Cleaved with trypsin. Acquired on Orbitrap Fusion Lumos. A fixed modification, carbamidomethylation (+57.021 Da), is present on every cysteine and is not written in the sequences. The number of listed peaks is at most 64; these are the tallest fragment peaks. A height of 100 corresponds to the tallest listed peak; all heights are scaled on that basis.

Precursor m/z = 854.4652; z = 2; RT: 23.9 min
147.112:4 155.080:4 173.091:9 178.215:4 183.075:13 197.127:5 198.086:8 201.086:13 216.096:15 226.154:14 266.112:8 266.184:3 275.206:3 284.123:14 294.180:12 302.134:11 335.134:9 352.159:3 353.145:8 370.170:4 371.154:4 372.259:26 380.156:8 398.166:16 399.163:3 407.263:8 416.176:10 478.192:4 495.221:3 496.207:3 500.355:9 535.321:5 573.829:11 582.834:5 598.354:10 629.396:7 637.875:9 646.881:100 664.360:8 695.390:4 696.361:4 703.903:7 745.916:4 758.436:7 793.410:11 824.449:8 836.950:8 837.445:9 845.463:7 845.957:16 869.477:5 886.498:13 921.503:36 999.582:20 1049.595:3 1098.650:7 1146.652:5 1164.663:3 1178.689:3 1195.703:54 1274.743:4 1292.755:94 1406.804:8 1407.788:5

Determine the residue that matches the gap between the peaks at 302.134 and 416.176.
Spacing 114.042 -> asparagine (N), residue mass 114.043.

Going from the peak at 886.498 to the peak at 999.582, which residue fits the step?
Taking the difference yields 113.084, in agreement with leucine or isoleucine (L/I), residue mass 113.084.

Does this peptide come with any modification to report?
No, none to report.

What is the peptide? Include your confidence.
EATNPPVIQEEKPKK [0.99]

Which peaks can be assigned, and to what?
147.112: y1
275.206: y2
372.259: y3
500.355: y4
629.396: y5
758.436: y6
886.498: y7
999.582: y8
1098.650: y9
1195.703: y10
598.354: y10^2+
1292.755: y11
646.881: y11^2+
1406.804: y12
703.903: y12^2+
201.086: b2
302.134: b3
416.176: b4
869.477: y7-NH3
1274.743: y11-H2O
637.875: y11-H2O^2+
695.390: y12-NH3^2+
745.916: y13-NH3^2+
183.075: b2-H2O
284.123: b3-H2O
398.166: b4-H2O
495.221: b5-H2O
496.207: b5-NH3
173.091: a2
845.463: p-H2O^2+
845.957: p-NH3^2+
197.127: internal PV
198.086: internal TN-H2O
216.096: internal TN
226.154: internal KP
294.180: internal PPV
407.263: internal PPVI
535.321: internal PPVIQ

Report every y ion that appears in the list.
y1, y2, y3, y4, y5, y6, y7, y8, y9, y10, y11 and y12.

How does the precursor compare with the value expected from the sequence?
By calculation the m/z is 854.4674, which means an error of -2.6 ppm.

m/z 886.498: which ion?
m/z 886.498 is identified as y7, representing the last 7 residues (QEEKPKK), charge 1+.